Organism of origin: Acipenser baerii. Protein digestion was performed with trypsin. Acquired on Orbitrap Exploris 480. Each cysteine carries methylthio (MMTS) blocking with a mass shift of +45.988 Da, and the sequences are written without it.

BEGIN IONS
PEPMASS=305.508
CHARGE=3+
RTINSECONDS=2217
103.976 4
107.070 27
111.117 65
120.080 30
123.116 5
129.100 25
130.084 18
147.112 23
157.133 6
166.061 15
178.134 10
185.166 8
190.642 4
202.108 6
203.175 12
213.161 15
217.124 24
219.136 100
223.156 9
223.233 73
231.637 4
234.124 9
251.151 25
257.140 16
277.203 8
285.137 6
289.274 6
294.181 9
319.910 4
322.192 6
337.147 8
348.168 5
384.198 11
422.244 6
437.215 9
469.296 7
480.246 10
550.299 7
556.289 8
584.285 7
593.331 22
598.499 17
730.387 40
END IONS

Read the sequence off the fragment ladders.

The precursor at m/z 305.508, charge 3+, has a neutral mass of 913.502 Da.

Reading from the C-terminal end, the y series starts at water plus a proton (19.018):
y1 147.112: +128.094 = K
y2 294.181: +147.069 = F
y? 480.246: +186.065 = a gap that fits W, or A + D, or E + G (order open)
y? 593.331: +113.085 = L/I
y? 730.387: +137.056 = H
Mass difference, last y ion to MH+: 184.12 = a gap that fits A + L/I (order open)

Start at 1.007 (a proton) and follow the b series from the N-terminus:
b? 322.192: +321.185 = residues left unassigned
b? 550.299: +228.107 = a gap that fits D + L/I, or E + V, or M + P (order open)
Remaining mass between the last b ion and MH+ - H2O: 346.20 = residues left unassigned

From b 550.299, y 480.246 and the neutral mass: 115.03 = D
From b 550.299, y 294.181 and the neutral mass: 71.04 = A

Reading, N- to C-terminus: [gap 184.12]HLDAFK (unresolved stretches are given as masses). Leu and Ile weigh the same, so both are written L.

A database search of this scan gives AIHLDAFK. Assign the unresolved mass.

AI weighs 184.121, for the gap of 184.12.
Total: 913.502 Da calculated, 913.502 Da from the precursor.

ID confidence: 0.99
Peak identities:
- y1+ +K, 147.112
- y2+ +F, 294.181
- y4+ +DA, 480.246
- y5+ +L, 593.331
- y6+ +H, 730.387
- y7++ +I, 422.244
- b3+ +AIH, 322.192
- b5+ +LD, 550.299
- y1-NH3+, 130.084
- a2+, 157.133
- int. HLDA, 437.215
- imm(F), 120.080